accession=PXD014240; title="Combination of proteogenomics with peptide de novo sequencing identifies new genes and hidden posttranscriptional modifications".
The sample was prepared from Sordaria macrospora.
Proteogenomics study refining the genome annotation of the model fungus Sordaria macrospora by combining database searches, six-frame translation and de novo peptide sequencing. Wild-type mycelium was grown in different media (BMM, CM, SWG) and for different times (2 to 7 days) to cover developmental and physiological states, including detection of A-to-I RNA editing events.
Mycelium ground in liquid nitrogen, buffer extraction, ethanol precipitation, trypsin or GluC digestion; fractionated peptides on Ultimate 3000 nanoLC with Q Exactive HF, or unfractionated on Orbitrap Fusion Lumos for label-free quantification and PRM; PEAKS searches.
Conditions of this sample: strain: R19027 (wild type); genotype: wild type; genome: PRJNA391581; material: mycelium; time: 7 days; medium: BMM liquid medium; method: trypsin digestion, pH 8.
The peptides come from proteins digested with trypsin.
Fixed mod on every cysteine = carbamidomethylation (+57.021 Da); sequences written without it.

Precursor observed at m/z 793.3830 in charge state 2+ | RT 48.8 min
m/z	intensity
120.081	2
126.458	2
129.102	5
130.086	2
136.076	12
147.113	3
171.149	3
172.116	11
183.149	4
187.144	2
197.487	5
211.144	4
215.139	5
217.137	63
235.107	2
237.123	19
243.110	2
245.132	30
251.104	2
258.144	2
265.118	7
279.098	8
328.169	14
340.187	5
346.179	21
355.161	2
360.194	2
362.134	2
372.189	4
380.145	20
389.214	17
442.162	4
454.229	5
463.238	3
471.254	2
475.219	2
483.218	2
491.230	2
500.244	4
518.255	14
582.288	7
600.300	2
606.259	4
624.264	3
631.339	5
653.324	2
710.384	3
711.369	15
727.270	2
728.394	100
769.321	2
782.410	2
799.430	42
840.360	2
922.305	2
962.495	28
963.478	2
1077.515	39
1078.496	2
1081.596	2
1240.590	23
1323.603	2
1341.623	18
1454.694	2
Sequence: MLTYDYAPIENQK
Confidence: 0.99
Mods: none
Chemical formula: C71H108N16O23S
Mass error: +1.3 ppm
Share of listed intensity explained: 92%
Backbone bonds with an ion: 11 of 12
Source protein: Mannose-6-phosphate isomerase (SMACR_06928, A0A8S8ZS65)
Species: Sordaria macrospora
Peptide ends: one end was not made by the enzyme
Assigned peaks:
129.10	y1-H2O
130.09	y1-NH3
136.08	immonium Y
147.11	y1
183.15	int PI-CO
187.14	int LT-CO
211.14	int PI
215.14	int LT
217.14	a2
235.11	int YA
237.12	int TY-CO
243.11	int NQ
245.13	b2
251.10	int YD-CO
258.14	y2-NH3
265.12	int TY
279.10	int YD
328.17	b3-H2O
340.19	int PIE
346.18	b3
362.13	int TYD-H2O
372.19	y3-NH3
380.15	int TYD
389.21	y3
442.16	int YDY
454.23	int PIEN
491.23	b4-H2O
500.24	y4-H2O
518.26	y4
582.29	int PIENQ
606.26	b5-H2O
624.26	b5
631.34	y5
710.38	y6-H2O
711.37	y6-NH3
728.39	y6
769.32	b6-H2O
782.41	y7-NH3
799.43	y7
840.36	b7-H2O
962.50	y8
1077.52	y9
1240.59	y10
1323.60	y11-H2O
1341.62	y11
1454.69	y12